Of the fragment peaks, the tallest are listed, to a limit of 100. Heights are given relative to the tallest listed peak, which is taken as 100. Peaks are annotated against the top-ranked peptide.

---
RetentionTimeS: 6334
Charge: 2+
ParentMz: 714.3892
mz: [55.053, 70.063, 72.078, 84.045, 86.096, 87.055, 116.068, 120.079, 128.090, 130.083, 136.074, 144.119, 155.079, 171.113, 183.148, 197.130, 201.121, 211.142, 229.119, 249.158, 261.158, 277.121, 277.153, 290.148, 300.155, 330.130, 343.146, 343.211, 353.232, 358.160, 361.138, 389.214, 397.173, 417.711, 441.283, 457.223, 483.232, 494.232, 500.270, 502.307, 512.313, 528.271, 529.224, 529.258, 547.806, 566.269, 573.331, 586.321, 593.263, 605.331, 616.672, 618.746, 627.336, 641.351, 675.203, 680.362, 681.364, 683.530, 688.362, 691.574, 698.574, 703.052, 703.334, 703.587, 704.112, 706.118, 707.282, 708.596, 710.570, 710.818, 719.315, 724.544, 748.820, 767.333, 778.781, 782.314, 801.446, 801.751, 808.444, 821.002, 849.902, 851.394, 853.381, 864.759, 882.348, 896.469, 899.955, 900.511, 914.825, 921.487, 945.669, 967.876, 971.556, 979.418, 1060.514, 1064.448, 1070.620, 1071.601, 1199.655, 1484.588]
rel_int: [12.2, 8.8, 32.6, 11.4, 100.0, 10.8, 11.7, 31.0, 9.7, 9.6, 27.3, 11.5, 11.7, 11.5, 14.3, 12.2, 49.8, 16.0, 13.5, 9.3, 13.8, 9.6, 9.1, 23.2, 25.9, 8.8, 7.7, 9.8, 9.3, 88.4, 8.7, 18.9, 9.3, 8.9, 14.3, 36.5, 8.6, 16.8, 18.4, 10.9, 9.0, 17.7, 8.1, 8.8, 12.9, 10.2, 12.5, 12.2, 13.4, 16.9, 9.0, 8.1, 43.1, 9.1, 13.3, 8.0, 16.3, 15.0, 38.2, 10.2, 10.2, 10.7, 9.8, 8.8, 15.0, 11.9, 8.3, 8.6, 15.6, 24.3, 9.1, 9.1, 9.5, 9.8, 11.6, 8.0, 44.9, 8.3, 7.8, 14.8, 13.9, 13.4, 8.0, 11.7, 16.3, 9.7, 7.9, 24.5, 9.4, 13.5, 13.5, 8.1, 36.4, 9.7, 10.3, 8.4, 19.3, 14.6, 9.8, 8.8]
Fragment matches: 290.148 -> y2 +DR, 389.214 -> y3 +V, 502.307 -> y4 +L, 573.331 -> y5 +A, 688.362 -> y6 +D, 801.446 -> y7 +L, 900.511 -> y8 +V, 971.556 -> y9 +A, 1070.620 -> y10 +V, 1199.655 -> y11 +E, 229.119 -> b2 +DI, 358.160 -> b3 +E, 457.223 -> b4 +V, 528.271 -> b5 +A, 627.336 -> b6 +V, 201.121 -> a2, 500.270 -> a5, 300.155 -> EVA internal, 72.078 -> Imm-V, 84.045 -> Imm-E-H2O, 86.096 -> Imm-L/I
ID: DIEVAVLDALVDR (prob. 99%)
Elemental formula: C62H106N16O22
Calculated monoisotopic mass: 1426.7668 Da
Precursor error: -2.0 ppm
Matched intensity: 43%
Backbone bonds with an ion: 10 of 12
From protein: MarR family transcriptional regulator (HFX_0366, I3R1J2)
Location: 12-24

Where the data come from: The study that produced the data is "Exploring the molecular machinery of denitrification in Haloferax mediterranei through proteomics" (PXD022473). The sample was prepared from Haloferax mediterranei ATCC 33500. The sample: strain: R-4 (ATCC 33500); material: membrane fraction (detergent micelles); genotype: wild type; treatment: anaerobic with 50 mM nitrate (denitrifying); time: 6 days anaerobic incubation; medium: 20% salt water with 0.5% yeast extract; extract: Triton X-100 solubilised membrane proteins; method: reversed-phase peptide LC, positive ESI QTOF, Auto MS/MS. Proteolysis: trypsin. Fragmentation was done with CID.